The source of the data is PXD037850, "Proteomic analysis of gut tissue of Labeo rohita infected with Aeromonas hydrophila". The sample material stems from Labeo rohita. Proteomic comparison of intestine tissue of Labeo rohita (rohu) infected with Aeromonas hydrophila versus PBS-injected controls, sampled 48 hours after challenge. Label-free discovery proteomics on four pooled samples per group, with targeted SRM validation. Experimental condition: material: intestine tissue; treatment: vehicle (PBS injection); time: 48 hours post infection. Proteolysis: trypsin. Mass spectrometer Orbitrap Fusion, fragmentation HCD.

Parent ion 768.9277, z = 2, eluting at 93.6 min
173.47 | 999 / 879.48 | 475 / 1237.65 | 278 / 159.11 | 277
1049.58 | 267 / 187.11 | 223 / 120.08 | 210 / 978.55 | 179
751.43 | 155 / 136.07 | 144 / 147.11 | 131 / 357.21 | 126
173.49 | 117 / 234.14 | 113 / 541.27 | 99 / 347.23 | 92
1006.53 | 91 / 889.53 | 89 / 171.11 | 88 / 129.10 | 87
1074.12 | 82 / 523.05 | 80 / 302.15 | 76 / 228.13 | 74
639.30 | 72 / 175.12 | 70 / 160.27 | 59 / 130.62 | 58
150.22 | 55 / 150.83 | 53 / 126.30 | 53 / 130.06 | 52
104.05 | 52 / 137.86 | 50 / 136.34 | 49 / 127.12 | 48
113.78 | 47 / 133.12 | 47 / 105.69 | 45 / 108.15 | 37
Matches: {"SVIGMAVGAGAYILSK": "very strong"}
Calculated mass: 1535.8382 Da; Share of listed intensity explained: 54%; Measured neutral mass: 1535.841 Da; Order taken from the database: S1-V2, G8-A9, G10-I13
Peak labels: 104.05 -> imm. M; 129.10 -> y1-H2O; 136.07 -> imm. Y; 147.11 -> y1; 159.11 -> a2; 171.11 -> int IG; 187.11 -> b2; 228.13 -> int AVG; 234.14 -> y2; 302.15 -> int IGM; 347.23 -> y3; 357.21 -> b4; 541.27 -> b6-H2O; 751.43 -> y7; 879.48 -> y9; 978.55 -> y10; 1049.58 -> y11; 1237.65 -> y13